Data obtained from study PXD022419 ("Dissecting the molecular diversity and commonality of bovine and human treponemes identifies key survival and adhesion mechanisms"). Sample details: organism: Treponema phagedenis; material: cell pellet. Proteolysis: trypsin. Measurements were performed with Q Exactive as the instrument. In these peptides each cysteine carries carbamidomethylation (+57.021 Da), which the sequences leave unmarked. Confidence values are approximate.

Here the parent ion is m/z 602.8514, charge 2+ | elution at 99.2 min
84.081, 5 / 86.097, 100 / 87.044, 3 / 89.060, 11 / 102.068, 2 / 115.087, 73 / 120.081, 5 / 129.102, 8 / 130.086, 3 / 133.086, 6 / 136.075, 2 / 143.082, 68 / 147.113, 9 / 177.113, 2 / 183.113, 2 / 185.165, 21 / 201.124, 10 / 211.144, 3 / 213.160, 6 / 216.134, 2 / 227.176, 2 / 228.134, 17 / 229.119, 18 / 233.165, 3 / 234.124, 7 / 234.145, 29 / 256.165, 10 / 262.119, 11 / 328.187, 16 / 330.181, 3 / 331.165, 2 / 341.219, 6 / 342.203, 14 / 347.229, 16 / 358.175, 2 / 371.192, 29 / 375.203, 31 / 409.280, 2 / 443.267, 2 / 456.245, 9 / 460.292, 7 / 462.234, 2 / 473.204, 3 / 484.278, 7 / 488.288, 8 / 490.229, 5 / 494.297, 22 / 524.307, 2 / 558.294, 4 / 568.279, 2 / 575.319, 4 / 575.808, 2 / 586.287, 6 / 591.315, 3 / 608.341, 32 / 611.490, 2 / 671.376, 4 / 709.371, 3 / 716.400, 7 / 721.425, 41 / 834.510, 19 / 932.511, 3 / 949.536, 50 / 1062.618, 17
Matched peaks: 147.113 [y1+ +K] | 234.145 [y2+ +S] | 347.229 [y3+ +I] | 494.297 [y4+ +F] | 608.341 [y5+ +N] | 721.425 [y6+ +L] | 834.510 [y7+ +L] | 949.536 [y8+ +D] | 1062.618 [y9+ +I] | 143.082 [b1+ +[Carbamyl]-V] | 256.165 [b2+ +I] | 371.192 [b3+ +D] | 484.278 [b4+ +L] | 129.102 [y1-H2O+] | 130.086 [y1-NH3+] | 216.134 [y2-H2O+] | 591.315 [y5-NH3+] | 932.511 [y8-NH3+] | 115.087 [a1+] | 183.113 [int(IS-H2O)] | 201.124 [int(IS)] | 227.176 [int(LL)] | 228.134 [int(LN)] | 229.119 [int(ID)] | 234.124 [int(NF-CO)] | 262.119 [int(NF)] | 341.219 [int(LLN)] | 342.203 [int(IDL)] | 375.203 [int(LNF)] | 456.245 [int(DLLN)] | 462.234 [int(NFIS)] | 488.288 [int(LLNF)] | 84.081 [Imm-K-NH3] | 86.097 [Imm-L/I] | 120.081 [Imm-F]
Best match: [Carbamyl]-VIDLLNFISK
Estimated probability: 85%
PTMs: carbamylation on the N-terminus
Molecular formula: C56H93N13O16
Calculated monoisotopic mass: 1203.6863 Da
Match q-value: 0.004
Neutral mass: 1203.688 Da
Stretches of unproven order: none